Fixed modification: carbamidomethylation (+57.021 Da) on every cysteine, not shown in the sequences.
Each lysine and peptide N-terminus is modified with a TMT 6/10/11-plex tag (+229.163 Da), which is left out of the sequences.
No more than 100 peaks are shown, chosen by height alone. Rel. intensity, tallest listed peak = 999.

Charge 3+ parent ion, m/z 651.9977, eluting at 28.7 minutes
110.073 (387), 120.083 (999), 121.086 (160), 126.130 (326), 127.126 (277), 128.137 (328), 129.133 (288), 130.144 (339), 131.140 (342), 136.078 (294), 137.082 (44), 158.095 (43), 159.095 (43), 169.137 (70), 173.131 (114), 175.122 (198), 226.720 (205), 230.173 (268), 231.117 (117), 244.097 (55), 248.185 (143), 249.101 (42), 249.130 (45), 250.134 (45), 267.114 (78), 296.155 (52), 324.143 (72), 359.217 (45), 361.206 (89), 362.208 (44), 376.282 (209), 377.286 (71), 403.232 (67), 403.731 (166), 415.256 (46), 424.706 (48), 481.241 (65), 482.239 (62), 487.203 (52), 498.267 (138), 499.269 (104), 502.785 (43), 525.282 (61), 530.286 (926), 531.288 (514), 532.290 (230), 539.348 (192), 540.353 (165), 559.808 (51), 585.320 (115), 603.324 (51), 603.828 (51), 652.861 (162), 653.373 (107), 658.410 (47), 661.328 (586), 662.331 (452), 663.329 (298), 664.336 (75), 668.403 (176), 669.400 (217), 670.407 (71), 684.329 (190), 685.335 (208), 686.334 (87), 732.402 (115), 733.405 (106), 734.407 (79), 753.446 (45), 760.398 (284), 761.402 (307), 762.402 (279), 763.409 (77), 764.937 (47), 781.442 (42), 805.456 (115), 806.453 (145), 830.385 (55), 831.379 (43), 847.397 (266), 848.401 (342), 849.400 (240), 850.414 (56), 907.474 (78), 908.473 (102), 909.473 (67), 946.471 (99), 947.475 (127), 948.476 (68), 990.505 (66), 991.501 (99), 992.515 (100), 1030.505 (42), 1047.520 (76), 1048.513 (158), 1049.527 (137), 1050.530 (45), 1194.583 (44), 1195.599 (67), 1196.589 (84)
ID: GQDMVFTVYGEHWR
ID confidence: 99%
Other contenders: -
PTMs: only the fixed ones
Elemental formula: C86[13C]4H129N22[15N]O24S
Theoretical neutral mass: 1952.9406 Da
Intensity explained: 63%
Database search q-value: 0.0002
Order not shown by the fragments: G1-Q2, G10-E11
Peaks accounted for: imm. H = 110.073, imm. F = 120.083, imm. F M+1 = 121.086, reporter = 126.130, reporter = 127.126, reporter = 128.137, reporter = 129.133, reporter = 130.144, reporter = 131.140, imm. Y = 136.078, imm. Y M+1 = 137.082, y_1-17 = 158.095, imm. W = 159.095, y_1 = 175.122, cleaved tag = 230.173, int MV = 231.117, int QD = 244.097, int EH-18 = 249.101, int FT = 249.130, int EH = 267.114, y_2 = 361.206, y_2 M+1 = 362.208, b_2 = 415.256, y_3-17 = 481.241, int YGEH = 487.203, y_3 = 498.267, b_3 = 530.286, b_3 M+1 = 531.288, b_3 M+2 = 532.290, b_4 = 661.328, b_4 M+1 = 662.331, b_4 M+2 = 663.329, b_4 M+3 = 664.336, y_5 = 684.329, a_5 = 732.402, a_5 M+1 = 733.405, a_5 M+2 = 734.407, b_5 = 760.398, y_6-17 = 830.385, y_6-17 M+1 = 831.379, y_6 = 847.397, b_6 = 907.474, y_7 = 946.471, b_7-18 = 990.505, b_7-17 = 991.501, b_7-17 M+1 = 992.515, y_8-17 = 1030.505, y_8 = 1047.520, y_9 = 1194.583

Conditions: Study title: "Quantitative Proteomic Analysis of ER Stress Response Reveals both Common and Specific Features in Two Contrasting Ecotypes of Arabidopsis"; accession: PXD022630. Sample source (organism): Arabidopsis thaliana. Whole 9-day-old seedlings treated 12 h with 5 µg/mL tunicamycin or untreated; urea lysis, TCA precipitation, trypsin digestion, TMT labelling, high-pH reverse-phase fractionation, nanoLC-MS/MS on Q Exactive Plus. Sample details: material: whole seedlings. The proteins underwent trypsin digestion. Tandem mass spectra were obtained by HCD.